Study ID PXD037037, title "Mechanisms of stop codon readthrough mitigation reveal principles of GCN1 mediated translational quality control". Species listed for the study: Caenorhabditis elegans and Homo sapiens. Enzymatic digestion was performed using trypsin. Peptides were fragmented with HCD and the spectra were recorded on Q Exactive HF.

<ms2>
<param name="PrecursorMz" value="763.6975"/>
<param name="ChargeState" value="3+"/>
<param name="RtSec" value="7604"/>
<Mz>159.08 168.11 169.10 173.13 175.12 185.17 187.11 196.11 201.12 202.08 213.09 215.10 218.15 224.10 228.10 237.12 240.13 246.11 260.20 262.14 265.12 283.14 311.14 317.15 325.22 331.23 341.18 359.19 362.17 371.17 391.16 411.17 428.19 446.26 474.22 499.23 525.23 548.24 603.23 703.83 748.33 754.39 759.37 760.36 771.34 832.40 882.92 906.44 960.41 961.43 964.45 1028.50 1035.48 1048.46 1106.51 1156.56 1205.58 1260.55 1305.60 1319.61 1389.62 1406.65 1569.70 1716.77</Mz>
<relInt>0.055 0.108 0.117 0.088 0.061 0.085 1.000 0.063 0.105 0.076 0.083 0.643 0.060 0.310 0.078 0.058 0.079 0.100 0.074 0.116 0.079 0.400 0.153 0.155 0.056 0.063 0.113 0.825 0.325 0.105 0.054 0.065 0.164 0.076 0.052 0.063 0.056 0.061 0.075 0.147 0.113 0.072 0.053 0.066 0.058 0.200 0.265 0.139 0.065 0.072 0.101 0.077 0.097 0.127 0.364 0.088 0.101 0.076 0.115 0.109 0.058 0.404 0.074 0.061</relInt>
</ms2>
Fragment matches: y2 +DK = 262.14, y3 +P = 359.19, y4 +D = 474.22, y6 +RE = 759.37, y7 +F = 906.44, y8 +E = 1035.48, y9 +A = 1106.51, y10 +V = 1205.58, y11 +N = 1319.61, y12 +S = 1406.65, y12(2+) = 703.83, y13(2+) +I = 760.36, y15(2+) +GS = 832.40, y16(2+) +T = 882.92, y17(2+) +Y = 964.45, b2 +DV = 215.10, b3 +F = 362.17, b4 +Y = 525.23, y3-18 = 341.18, y12-17 = 1389.62, a2 = 187.11, int(TG) = 159.08, int(SI-28) = 173.13, int(SI) = 201.12, int(SN) = 202.08, int(DP) = 213.09, int(TGS-18) = 228.10, int(YT-28) = 237.12, int(TGS) = 246.11, int(YT) = 265.12, int(FY-28) = 283.14, int(FY) = 311.14, int(FRED) = 548.24
Proposed sequence: DVFYTGSISNVAEFREDPDK - high, 99%
Mods: none; Elemental formula: C101H149N25O36; Monoisotopic mass: 2288.0597 Da; Matched intensity: 70%; Backbone bonds with an ion: 15 of 19; Species: Caenorhabditis elegans; Precursor neutral mass: 2288.071 Da; Residues whose order the peaks leave open: D1-V2, G6-S7, R15-E16, D19-K20